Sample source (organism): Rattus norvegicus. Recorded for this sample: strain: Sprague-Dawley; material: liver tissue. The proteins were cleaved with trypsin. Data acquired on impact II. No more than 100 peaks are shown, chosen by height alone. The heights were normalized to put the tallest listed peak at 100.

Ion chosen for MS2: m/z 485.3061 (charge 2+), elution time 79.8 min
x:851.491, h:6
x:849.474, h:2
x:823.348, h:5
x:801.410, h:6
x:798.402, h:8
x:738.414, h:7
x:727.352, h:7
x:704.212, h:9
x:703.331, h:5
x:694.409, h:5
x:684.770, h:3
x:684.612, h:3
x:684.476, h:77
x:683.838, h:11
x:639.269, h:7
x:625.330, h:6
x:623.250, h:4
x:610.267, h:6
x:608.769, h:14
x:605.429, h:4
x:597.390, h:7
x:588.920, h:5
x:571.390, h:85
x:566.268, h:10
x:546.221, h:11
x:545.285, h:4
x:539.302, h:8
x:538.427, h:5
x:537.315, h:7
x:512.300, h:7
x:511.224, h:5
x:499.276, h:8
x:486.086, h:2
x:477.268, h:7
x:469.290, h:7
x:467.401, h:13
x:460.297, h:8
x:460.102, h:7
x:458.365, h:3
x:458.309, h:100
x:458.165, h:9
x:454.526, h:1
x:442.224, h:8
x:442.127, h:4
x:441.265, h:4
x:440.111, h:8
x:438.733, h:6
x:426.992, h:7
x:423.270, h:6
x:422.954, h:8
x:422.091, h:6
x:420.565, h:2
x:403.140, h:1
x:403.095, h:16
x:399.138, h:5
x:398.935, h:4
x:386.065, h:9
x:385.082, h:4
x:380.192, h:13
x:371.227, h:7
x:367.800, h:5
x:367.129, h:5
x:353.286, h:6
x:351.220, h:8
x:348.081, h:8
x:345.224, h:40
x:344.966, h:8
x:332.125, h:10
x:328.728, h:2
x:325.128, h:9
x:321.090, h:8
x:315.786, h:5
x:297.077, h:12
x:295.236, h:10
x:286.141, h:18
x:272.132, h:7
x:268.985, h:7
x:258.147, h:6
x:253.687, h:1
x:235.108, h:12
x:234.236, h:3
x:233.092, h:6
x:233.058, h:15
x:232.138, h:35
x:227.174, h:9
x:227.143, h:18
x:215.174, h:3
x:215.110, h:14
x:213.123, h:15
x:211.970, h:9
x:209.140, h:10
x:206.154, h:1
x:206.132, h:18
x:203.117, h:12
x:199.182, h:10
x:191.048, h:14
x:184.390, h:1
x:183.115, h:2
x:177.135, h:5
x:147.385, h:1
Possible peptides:
#1 DGILLLIGR - 99%
Modifications: none | Molecular formula: C44H80N12O12 | Monoisotopic mass: 968.6019 Da | Precursor mass error: -4.3 ppm | Share of listed intensity explained: 37% | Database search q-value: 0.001 | From protein: Cullin-4A (Cul4a, B2RYJ3) | Protein positions: 194-202 | Species: Rattus norvegicus | Precursor neutral mass: 968.598 Da | Specificity: one end was not made by the enzyme | Residues whose order the peaks leave open: D1-I3, G8-R9
Explained peaks: 215.110 -> y2-NH3, 232.138 -> y2, 258.147 -> a3, 286.141 -> b3, 345.224 -> y3, 458.309 -> y4, 512.300 -> b5, 571.390 -> y5, 684.476 -> y6